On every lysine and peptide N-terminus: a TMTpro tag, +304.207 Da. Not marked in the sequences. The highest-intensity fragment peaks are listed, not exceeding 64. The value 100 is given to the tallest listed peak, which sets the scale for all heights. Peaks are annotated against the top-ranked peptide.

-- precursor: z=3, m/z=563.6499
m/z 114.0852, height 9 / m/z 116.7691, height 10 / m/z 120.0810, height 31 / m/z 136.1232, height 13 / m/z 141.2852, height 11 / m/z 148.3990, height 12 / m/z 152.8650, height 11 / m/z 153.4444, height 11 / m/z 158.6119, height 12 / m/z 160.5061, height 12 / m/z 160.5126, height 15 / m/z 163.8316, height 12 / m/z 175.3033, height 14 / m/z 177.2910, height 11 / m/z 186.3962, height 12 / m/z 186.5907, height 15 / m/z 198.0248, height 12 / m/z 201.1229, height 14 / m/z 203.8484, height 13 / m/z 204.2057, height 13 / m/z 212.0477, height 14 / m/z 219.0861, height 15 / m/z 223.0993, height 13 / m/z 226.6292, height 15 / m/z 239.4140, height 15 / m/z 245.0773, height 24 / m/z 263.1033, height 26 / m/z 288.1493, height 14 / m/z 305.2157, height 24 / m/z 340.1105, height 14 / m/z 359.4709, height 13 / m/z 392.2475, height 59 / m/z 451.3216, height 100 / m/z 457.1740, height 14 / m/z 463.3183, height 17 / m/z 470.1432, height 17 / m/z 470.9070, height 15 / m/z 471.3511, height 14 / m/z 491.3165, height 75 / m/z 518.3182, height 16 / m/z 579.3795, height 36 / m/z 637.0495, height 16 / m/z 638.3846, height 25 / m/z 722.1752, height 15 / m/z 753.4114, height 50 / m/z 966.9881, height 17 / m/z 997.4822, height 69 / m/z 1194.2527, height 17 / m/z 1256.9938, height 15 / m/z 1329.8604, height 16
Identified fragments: 120.0810 [imm. F] | 245.0773 [internal-DE] | 263.1033 [internal-FD] | 305.2157 [intact tag] | 392.2475 [b1] | 451.3216 [y1] | 463.3183 [a2] | 491.3165 [b2] | 579.3795 [y2] | 638.3846 [b3] | 753.4114 [b4] | 997.4822 [b6]
Sequence: SVFDEDLQK, probability 99%
PTMs: only the fixed ones | Precursor error: +0.0 ppm | Intensity explained: 51% | Bond coverage: 7 of 8 | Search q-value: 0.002 | Organism: Mus musculus | Neutral mass: 1687.928 Da | Order taken from the database: E5-D6

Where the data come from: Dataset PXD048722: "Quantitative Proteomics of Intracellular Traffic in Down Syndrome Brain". The sample was taken from Mus musculus. The sample: strain: Ts65Dn x B6C3F1 offspring; material: cerebral cortex synaptic fraction; extract: Triton-insoluble synaptic fraction. Digestion protease: trypsin. Recorded on Orbitrap Fusion.